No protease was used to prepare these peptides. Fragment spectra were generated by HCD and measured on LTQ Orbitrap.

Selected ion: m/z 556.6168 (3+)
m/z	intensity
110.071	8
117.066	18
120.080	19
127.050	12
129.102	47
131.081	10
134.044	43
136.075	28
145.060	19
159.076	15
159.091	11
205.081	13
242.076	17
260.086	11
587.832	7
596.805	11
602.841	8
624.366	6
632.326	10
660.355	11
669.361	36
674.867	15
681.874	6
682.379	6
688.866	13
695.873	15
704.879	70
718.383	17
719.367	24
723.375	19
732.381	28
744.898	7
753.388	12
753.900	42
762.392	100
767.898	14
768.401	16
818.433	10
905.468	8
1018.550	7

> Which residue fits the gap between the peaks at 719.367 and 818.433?
The gap is 99.066, which matches valine (V), residue mass 99.068.

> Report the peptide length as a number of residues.
16 residues long.

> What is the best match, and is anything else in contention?
GSDAYRLSVSRALSAD, 99%

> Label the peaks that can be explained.
762.392 is y14^2; 704.879 is y13^2; 134.044 is y1; 669.361 is y12^2; 732.381 is b14^2; 136.075 is imm. Y; 719.367 is y7; 723.375 is b14-H2O^2; 145.060 is b2; 117.066 is a2; 242.076 is b3-H2O; 768.401 is b15^2 M+1; 159.076 is int(SA); 695.873 is y13-H2O^2; 767.898 is b15^2; 205.081 is y2; 688.866 is b13^2; 753.388 is y14-H2O^2; 127.050 is b2-H2O; 660.355 is y12-H2O^2; 260.086 is b3; 596.805 is b11^2; 818.433 is y8; 131.081 is int(SA-CO); 905.468 is y9; 587.832 is y11^2; 1018.550 is y10

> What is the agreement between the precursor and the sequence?
The calculated m/z is 556.6164, so the error is +0.7 ppm.